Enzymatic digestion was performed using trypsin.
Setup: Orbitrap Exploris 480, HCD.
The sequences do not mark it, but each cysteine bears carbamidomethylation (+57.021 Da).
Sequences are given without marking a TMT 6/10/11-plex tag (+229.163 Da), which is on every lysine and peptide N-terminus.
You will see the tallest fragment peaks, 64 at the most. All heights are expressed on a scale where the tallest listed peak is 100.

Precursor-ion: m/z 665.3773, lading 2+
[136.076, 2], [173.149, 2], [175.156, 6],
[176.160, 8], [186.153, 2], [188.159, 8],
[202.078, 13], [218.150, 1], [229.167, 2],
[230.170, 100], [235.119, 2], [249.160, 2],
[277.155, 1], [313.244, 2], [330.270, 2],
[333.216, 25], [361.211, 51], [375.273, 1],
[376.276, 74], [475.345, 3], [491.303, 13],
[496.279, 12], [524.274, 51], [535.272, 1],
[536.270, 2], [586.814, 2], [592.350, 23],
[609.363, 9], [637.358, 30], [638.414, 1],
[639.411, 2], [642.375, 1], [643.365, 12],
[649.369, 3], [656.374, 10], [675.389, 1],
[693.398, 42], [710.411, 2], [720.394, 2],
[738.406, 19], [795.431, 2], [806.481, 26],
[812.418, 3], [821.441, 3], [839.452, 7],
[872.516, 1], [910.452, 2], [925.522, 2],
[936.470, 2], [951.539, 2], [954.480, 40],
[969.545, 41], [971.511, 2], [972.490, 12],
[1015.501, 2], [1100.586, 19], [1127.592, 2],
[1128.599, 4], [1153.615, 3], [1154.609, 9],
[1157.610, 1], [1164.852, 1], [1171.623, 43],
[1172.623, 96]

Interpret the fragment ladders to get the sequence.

Precursor record: m/z 665.3773 | charge 2+ | neutral mass 1328.740 Da.

y series | from C-terminus | start H2O + H+ (19.018):
y1 376.276: +357.258 = K(+229.16)
y2 491.303: +115.027 = D
y3 592.350: +101.047 = T
y4 693.398: +101.048 = T
y5 806.481: +113.083 = L/I
y6 969.545: +163.064 = Y
MH+ minus the last y ion: 360.20 = M with the terminal +229.16

Beginning at a proton (1.007), read the b ions from the N-terminus:
b1 361.211: +360.204 = M with the terminal +229.16
b2 524.274: +163.063 = Y
b3 637.358: +113.084 = L/I
b4 738.406: +101.048 = T
b5 839.452: +101.046 = T
b6 954.480: +115.028 = D
Final b -> MH+ less water: 357.26 = K(+229.16)

The matching peptide is MYLTTDK; 1328.742 Da is its calculated mass. The mass differences alone cannot distinguish L from I.

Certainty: very high, 99%
Peak identities:
y1: 376.28
y2: 491.30
y3: 592.35
y4: 693.40
y5: 806.48
y6: 969.55
b1: 361.21
b2: 524.27
b3: 637.36
b4: 738.41
b5: 839.45
b6: 954.48
y4-H2O: 675.39
y6-H2O: 951.54
b4-H2O: 720.39
b5-H2O: 821.44
b6-H2O: 936.47
a1: 333.22
a2: 496.28
a3: 609.36
a4: 710.41
p-H2O++: 656.37
int. YL-CO: 249.16
int. YL: 277.16
imm Y: 136.08
intact tag: 230.17